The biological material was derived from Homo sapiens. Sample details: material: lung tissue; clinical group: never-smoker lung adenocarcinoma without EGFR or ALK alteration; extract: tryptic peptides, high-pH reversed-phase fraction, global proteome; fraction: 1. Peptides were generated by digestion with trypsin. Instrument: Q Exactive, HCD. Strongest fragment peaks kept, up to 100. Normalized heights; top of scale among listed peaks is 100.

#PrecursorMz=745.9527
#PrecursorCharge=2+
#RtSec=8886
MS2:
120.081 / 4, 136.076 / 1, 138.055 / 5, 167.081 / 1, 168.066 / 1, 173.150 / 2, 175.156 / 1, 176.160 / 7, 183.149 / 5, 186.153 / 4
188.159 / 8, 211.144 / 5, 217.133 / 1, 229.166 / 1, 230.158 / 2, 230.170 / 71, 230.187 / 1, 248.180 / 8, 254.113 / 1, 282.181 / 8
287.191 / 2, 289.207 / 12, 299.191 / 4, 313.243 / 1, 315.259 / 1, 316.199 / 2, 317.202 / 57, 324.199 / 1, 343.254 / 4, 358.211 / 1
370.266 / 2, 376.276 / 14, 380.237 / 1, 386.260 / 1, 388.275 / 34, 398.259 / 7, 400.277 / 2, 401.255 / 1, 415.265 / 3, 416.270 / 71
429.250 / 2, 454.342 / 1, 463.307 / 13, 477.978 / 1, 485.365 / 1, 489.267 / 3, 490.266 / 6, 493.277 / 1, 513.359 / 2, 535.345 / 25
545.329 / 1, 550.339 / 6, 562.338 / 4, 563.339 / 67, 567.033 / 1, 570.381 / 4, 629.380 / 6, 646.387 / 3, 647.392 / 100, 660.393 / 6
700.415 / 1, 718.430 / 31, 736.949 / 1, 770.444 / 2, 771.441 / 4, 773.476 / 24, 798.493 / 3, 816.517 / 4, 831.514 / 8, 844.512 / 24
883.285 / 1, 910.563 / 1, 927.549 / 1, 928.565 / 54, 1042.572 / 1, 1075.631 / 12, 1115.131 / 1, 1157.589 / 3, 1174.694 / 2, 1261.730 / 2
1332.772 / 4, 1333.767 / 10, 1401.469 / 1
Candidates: {"[TMT6plex]-SVFPLAPSSK[TMT6plex]": 0.99}
Modifications: a TMT 6/10/11-plex tag on the N-terminus and a TMT 6/10/11-plex tag on K10; Calculated mass: 1489.8910 Da; Error: -0.1 ppm; Matched intensity: 84%; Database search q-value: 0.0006; Precursor neutral mass: 1489.891 Da; Stretches of unproven order: none
Matched peaks:
  120.081 F immonium
  183.149 int. PL-CO
  211.144 int. PL
  230.170 cleaved tag
  282.181 int. PLA
  289.207 a_1+
  317.202 b_1+
  358.211 int. FPL
  376.276 y_1+
  388.275 a_2+
  398.259 b_2-H2O+
  416.270 b_2+
  429.250 int. FPLA
  463.307 y_2+
  535.345 a_3+
  545.329 b_3-H2O+
  550.339 y_3+
  563.339 b_3+
  629.380 y_4-H2O+
  647.392 y_4+
  660.393 b_4+
  700.415 y_5-H2O+
  718.430 y_5+
  736.949 p-H2O++
  773.476 b_5+
  816.517 a_6+
  831.514 y_6+
  844.512 b_6+
  910.563 y_7-H2O+
  928.565 y_7+
  1075.631 y_8+
  1174.694 y_9+